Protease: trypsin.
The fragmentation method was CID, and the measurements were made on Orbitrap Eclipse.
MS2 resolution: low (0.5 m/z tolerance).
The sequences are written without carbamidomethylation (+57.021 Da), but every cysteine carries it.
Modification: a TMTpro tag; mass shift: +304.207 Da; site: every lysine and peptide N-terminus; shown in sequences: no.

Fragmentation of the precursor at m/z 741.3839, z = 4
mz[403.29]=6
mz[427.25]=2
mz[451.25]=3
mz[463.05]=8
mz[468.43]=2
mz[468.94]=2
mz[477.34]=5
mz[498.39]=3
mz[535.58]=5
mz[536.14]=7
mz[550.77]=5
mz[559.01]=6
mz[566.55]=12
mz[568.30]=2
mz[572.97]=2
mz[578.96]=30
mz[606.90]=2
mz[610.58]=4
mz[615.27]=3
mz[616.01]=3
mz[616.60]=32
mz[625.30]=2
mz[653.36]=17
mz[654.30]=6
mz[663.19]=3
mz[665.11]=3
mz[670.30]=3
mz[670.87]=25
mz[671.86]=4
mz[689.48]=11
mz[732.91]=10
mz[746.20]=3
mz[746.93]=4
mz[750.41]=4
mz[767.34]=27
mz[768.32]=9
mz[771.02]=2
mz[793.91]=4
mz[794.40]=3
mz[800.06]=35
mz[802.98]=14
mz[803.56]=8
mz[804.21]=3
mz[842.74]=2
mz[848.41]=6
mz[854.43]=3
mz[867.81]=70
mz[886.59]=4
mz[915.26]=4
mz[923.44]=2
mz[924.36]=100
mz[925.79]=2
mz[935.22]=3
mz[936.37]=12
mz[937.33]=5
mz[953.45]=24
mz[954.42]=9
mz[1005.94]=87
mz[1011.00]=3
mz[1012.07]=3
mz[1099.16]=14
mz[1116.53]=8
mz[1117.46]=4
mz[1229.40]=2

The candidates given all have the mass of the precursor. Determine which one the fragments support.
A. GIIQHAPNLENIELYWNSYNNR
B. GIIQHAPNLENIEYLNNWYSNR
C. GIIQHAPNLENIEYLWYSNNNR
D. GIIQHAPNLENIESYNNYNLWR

A, that is, GIIQHAPNLENIELYWNSYNNR. Looking at matched b and y ions, we get 20 for A, 14 for B, 16 for C and 11 for D.

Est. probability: 99%
Assignments:
403.29 → y3
463.05 → b6++
653.36 → y5
654.30 → y5 isotope
689.48 → b10++
767.34 → y6
768.32 → y6 isotope
802.98 → b12++
867.81 → b13++ or y21+++
924.36 → b14++
936.37 → y7-NH3
937.33 → y7-NH3 isotope
953.45 → y7
954.42 → y7 isotope
1005.94 → b15++
1116.53 → y8
1117.46 → y8 isotope